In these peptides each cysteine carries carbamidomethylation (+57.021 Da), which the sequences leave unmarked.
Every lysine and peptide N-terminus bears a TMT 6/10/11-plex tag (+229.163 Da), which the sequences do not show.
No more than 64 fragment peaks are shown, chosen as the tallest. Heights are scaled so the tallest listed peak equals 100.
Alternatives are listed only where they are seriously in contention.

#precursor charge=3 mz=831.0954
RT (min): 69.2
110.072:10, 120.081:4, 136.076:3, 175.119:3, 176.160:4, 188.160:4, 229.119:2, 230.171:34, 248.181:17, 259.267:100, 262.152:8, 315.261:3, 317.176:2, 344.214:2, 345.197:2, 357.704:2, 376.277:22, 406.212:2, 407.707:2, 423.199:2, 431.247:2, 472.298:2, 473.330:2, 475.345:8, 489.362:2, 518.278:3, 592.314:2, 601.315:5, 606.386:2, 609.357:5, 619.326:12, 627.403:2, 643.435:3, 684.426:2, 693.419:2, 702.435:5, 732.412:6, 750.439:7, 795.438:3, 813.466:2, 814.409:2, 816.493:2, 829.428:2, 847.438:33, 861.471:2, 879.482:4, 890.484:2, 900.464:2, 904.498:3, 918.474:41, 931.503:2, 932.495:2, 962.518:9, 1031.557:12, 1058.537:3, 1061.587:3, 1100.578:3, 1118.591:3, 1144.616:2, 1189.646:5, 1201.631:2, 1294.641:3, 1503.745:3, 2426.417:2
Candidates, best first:
- NSSTIDALSTM(ox)VM(ox)EGSMVK [90%]
Modifications: oxidation on M11 and oxidation on M13 | Elemental formula: C97[13C]8H181N23[15N]2O37S3 | Mass error: +8.9 ppm | Matched intensity: 50% | Bond coverage: 15 of 18 | Taxon: Bacillus subtilis | Neutral mass: 2490.264 Da | Order not shown by the fragments: T10-M13
Assignments: tag ion 230.171 | b1 344.214 | y1 376.277 | b2 431.247 | y2 475.345 | b3 518.278 | b4-H2O 601.315 | y3 606.386 | b4 619.326 | y4 693.419 | b5 732.412 | y5 750.439 | y13-NH3²⁺ 814.409 | b6-H2O 829.428 | b6 847.438 | y6-H2O 861.471 | y6 879.482 | a7 890.484 | b7-H2O 900.464 | b7 918.474 | y7-CH4SO 962.518 | b8 1031.557 | y8-CH4SO 1061.587 | b9-H2O 1100.578 | b9 1118.591 | b10-H2O 1201.631

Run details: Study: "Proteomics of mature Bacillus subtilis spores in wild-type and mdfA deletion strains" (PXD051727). Sample from Bacillus subtilis PY79. Conditions of this sample: strain: PY79; material: mature spores; extract: high pH reversed-phase peptide fraction; fraction: 5. Enzyme used for proteolysis: trypsin. Spectrometer: Orbitrap Fusion.